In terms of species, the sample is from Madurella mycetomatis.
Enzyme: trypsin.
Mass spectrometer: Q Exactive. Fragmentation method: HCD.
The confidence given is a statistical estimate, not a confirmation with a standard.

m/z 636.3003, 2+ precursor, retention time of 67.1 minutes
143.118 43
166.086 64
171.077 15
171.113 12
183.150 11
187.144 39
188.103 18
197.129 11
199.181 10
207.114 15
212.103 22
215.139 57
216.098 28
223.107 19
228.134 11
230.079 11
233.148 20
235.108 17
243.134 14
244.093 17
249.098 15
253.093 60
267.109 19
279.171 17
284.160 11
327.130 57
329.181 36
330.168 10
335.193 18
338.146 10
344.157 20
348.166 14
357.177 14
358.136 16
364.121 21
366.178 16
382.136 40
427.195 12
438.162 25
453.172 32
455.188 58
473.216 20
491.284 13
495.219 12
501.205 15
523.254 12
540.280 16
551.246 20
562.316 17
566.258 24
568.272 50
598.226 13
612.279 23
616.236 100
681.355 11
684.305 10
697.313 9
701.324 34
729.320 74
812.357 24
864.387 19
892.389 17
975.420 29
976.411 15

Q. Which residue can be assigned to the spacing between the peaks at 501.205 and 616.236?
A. The step is 115.031; aspartate (D) has residue mass 115.027 and matches it.

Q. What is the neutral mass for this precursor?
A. Neutral mass: 1270.586 Da; formula: (m/z − 1.00728) × 2.

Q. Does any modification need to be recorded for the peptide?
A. Negative.

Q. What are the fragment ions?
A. 166.086 = y1, 207.114 = a2, 235.108 = b2, 279.171 = y2, 338.146 = int. AEH, 366.178 = int. HDL, 382.136 = int. EHD, 453.172 = int. AEHD, 473.216 = a4, 491.284 = int. LYTL, 495.219 = int. EHDL, 501.205 = b4, 598.226 = b5-H2O, 616.236 = b5, 701.324 = a6, 729.320 = b6, 864.387 = a7, 892.389 = b7, 975.420 = b8-H2O

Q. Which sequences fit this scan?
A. YAEHDLYTLF (99%)